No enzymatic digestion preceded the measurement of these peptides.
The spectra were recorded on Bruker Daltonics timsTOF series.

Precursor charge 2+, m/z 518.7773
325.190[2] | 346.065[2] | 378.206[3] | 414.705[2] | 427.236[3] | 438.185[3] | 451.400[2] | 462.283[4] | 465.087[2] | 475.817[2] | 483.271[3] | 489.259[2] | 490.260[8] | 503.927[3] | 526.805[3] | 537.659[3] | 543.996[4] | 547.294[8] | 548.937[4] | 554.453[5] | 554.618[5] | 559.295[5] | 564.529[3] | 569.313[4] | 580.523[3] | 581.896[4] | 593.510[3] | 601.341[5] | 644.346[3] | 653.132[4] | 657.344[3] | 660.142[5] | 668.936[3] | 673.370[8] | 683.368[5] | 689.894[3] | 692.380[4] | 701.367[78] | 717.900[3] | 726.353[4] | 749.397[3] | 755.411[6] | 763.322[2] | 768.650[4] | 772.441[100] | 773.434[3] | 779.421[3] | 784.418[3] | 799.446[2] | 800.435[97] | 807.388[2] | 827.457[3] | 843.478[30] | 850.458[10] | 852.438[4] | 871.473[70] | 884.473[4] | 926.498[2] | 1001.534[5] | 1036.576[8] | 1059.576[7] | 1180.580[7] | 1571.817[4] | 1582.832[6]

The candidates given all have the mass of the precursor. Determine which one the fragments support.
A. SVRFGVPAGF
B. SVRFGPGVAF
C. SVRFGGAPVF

The answer is B, SVRFGPGVAF. How many b and y ions does each candidate match? 4 for A, 6 for B and 4 for C.

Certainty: confident
Marked peaks: internal PGVA at 325.190; b9-H2O^2+ at 427.236; b5 at 547.294; b6 at 644.346; a7 at 673.370; b7 at 701.367; a8 at 772.441; a8 13C at 773.434; b8 at 800.435; a9 at 843.478; y8 at 850.458; b9 at 871.473